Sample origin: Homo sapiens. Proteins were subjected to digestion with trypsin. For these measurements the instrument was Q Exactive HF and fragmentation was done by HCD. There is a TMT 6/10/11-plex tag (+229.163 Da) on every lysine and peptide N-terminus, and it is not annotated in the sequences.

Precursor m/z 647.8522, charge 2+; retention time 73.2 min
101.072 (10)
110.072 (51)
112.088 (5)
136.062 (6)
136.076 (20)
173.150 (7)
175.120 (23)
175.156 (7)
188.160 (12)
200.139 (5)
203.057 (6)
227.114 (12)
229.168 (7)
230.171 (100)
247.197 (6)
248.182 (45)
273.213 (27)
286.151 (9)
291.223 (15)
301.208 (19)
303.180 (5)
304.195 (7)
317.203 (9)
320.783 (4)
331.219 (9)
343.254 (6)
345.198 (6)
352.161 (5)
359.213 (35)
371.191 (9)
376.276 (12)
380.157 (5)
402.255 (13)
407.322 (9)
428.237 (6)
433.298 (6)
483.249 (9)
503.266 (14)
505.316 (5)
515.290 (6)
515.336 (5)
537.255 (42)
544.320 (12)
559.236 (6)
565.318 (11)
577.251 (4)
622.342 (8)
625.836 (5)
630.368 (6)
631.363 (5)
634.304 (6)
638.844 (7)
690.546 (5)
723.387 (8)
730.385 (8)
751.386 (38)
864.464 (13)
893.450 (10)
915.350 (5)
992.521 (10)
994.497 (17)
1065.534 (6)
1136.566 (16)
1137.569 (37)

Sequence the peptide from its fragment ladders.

Precursor (2+) at m/z 647.8522: neutral mass 1293.690 Da.

We read the y series from the C-terminus, starting from water plus a proton (19.018):
y1 175.120: +156.102 = R
y2 303.180: +128.060 = Q
y4 544.320: +241.140 = maybe L/I + Q; order not shown
y? 730.385: +186.065 = maybe W, or A + D, or E + G; order not shown
y? 893.450: +163.065 = Y
y? 994.497: +101.047 = T
Gap from the last y ion to MH+: 300.20 = A with the terminal +229.16

With a proton (1.007) as the starting point, the b ladder from the N-terminus reads:
b1 301.208: +300.201 = A with the terminal +229.16
b2 402.255: +101.047 = T
b3 565.318: +163.063 = Y
b4 622.342: +57.024 = G
b5 751.386: +129.044 = E
b6 864.464: +113.078 = L/I
b7 992.521: +128.057 = Q
What is left from the last b ion to MH+ less water: 284.17 = maybe Q + R; order not shown

The match is the peptide ATYGELQQR. Its calculated mass is 1293.688 Da. Telling L from I takes more than these masses.

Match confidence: 99%
Fragment assignments: {"whole tag": 230.171, "b5": 751.386, "a1": 273.213, "y1": 175.120, "imm. Y": 136.076, "b1": 301.208, "y8": 994.497, "b6": 864.464, "b2": 402.255, "y4": 544.320, "b3": 565.318, "imm. Q": 101.072, "y7": 893.450, "b7": 992.521, "y2-NH3": 286.151, "int ELQ": 371.191, "a5": 723.387, "b4": 622.342, "y6": 730.385, "p-H2O(2+)": 638.844, "y2": 303.180, "imm. R-NH3": 112.088}